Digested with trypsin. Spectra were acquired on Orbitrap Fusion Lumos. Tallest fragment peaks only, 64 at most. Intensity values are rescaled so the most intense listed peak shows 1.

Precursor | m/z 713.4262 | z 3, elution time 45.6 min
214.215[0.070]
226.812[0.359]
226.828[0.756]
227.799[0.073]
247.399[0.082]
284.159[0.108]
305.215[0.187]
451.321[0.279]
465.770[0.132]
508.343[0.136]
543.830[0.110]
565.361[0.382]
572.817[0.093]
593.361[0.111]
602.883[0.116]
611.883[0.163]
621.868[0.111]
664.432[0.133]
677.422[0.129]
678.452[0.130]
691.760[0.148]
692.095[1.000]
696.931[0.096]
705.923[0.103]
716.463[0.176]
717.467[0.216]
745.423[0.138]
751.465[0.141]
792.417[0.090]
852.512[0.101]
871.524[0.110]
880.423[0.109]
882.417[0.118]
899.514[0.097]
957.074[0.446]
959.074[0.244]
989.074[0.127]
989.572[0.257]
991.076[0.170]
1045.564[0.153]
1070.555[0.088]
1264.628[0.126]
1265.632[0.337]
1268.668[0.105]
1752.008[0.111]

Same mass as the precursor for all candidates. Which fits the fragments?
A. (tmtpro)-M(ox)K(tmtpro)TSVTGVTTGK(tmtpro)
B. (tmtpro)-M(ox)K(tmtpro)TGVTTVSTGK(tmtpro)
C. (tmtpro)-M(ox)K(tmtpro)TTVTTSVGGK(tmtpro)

It's C: (tmtpro)-M(ox)K(tmtpro)TTVTTSVGGK(tmtpro).

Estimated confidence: confident, 99%
Labelled peaks: 305.215 [intact tag], 451.321 [y1], 508.343 [y2], 543.830 [b4^2+], 565.361 [y3], 593.361 [b5^2+], 664.432 [y4], 692.095 [precursor-64^3+], 751.465 [y5], 852.512 [y6]